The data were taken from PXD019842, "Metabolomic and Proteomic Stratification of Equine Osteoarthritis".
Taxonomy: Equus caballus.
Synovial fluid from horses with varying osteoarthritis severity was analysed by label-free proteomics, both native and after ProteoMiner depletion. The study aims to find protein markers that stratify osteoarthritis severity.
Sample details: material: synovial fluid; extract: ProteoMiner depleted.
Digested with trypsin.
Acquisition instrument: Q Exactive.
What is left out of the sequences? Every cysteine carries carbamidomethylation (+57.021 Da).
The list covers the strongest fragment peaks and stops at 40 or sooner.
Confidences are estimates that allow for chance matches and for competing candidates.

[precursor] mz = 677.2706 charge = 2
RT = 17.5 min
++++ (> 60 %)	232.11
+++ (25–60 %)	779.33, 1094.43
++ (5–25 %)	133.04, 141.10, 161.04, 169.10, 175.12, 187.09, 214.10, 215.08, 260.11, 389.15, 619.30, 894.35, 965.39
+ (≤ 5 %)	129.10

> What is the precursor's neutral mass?
Applying (m/z − 1.00728) × 2 yields 1352.527 Da.

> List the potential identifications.
#1 CVEADCGQMQR, 0.99

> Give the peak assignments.
y1 175.12 | y5 619.30 | y6 779.33 | y7 894.35 | y8 965.39 | y9 1094.43 | b2 260.11 | b3 389.15 | a1 133.04 | a2 232.11

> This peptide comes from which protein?
Complement C5 (C5, A0A9L0RMF3), residues 1527 to 1537.

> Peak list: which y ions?
y1, y5, y6, y7, y8 and y9.

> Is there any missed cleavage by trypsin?
Zero missed sites.